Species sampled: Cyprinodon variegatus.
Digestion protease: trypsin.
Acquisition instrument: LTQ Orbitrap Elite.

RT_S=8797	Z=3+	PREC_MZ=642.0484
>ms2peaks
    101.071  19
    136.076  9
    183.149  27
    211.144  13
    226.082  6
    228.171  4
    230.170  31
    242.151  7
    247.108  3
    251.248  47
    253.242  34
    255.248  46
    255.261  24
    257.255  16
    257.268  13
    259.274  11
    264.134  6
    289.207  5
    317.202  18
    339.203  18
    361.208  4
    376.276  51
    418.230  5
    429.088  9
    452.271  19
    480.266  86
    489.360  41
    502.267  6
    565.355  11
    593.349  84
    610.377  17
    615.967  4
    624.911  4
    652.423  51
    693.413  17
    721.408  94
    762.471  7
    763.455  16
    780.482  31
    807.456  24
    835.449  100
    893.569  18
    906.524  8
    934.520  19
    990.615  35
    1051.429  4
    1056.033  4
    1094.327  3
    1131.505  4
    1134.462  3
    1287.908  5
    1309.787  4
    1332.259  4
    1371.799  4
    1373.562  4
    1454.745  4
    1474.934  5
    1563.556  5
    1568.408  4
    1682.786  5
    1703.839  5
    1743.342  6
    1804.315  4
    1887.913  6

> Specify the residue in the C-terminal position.
Lysine, i.e. K.

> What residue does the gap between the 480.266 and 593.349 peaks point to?
Measured gap 113.083 versus residue mass 113.084: a match to leucine or isoleucine (L/I).

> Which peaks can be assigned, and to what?
376.28 -> y1 +K(+229.16), 489.36 -> y2 +L, 652.42 -> y3 +Y, 780.48 -> y4 +Q, 893.57 -> y5 +L, 990.62 -> y6 +P, 317.20 -> b1 +(+229.16)-S, 480.27 -> b2 +Y, 593.35 -> b3 +L, 721.41 -> b4 +Q, 835.45 -> b5 +N, 934.52 -> b6 +V, 762.47 -> y4-H2O, 763.46 -> y4-NH3, 289.21 -> a1, 452.27 -> a2, 565.36 -> a3, 693.41 -> a4, 807.46 -> a5, 906.52 -> a6, 183.15 -> internal PL-CO, 211.14 -> internal PL, 242.15 -> internal LQ, 339.20 -> internal PLQ, 502.27 -> internal PLQY, 101.07 -> Imm-Q, 136.08 -> Imm-Y, 230.17 -> intact tag

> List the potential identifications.
(+229.16)-SYLQNVPLQYLK(+229.16) - secure

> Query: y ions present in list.
y1, y2, y3, y4, y5 and y6.